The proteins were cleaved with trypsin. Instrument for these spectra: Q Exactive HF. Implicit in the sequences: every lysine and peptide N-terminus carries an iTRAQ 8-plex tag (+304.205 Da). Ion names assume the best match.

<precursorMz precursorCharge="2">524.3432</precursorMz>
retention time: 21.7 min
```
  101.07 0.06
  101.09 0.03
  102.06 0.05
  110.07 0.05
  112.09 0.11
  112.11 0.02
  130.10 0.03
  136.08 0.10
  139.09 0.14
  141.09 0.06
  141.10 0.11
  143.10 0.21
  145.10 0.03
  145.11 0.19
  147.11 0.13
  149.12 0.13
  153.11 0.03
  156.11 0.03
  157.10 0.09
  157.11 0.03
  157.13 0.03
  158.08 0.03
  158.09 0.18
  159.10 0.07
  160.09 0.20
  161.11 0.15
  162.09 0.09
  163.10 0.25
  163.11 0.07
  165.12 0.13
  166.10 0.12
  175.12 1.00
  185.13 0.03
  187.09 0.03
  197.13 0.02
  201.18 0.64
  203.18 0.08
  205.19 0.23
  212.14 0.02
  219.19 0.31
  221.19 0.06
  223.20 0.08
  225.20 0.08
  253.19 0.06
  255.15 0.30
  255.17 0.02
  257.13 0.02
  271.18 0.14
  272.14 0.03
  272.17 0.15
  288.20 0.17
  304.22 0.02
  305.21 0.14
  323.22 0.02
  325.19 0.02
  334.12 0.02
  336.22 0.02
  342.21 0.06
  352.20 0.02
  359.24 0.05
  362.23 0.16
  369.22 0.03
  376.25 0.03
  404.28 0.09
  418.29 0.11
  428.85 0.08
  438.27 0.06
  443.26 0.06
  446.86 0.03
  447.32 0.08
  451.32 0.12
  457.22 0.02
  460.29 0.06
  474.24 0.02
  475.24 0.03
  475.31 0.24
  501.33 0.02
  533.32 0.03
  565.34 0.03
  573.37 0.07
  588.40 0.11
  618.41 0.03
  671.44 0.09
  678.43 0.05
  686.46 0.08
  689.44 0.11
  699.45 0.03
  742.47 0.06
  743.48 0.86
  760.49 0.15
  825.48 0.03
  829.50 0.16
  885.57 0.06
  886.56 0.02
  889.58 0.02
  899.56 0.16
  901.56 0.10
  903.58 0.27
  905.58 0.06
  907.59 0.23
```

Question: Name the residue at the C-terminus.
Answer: R = arginine.

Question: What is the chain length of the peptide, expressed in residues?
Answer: The peptide is 7 residues long.

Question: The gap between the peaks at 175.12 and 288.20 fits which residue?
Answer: The peaks are 113.08 apart, matching leucine or isoleucine (L/I) with residue mass 113.08.

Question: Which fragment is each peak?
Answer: 112.09 [imm. R-NH3], 157.11 [y1-H2O], 158.09 [y1-NH3], 175.12 [y1], 271.18 [y2-NH3], 288.20 [y2], 342.21 [y3-NH3], 359.24 [y3], 362.23 [b1], 443.26 [y4-NH3], 447.32 [a2], 460.29 [y4], 475.31 [b2], 573.37 [y5], 588.40 [b3], 671.44 [b4-H2O], 686.46 [y6], 689.44 [b4], 742.47 [b5-H2O], 760.49 [b5]

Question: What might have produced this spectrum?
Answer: GLITAIR
Estimated probability: 99%

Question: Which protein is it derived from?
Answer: Talin 2a (A0A3Q1FCU0), residues 1648 to 1654; number of other genes with the same peptide: 1.

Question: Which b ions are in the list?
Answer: b1, b2, b3, b4 and b5.

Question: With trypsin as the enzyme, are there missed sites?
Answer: None present.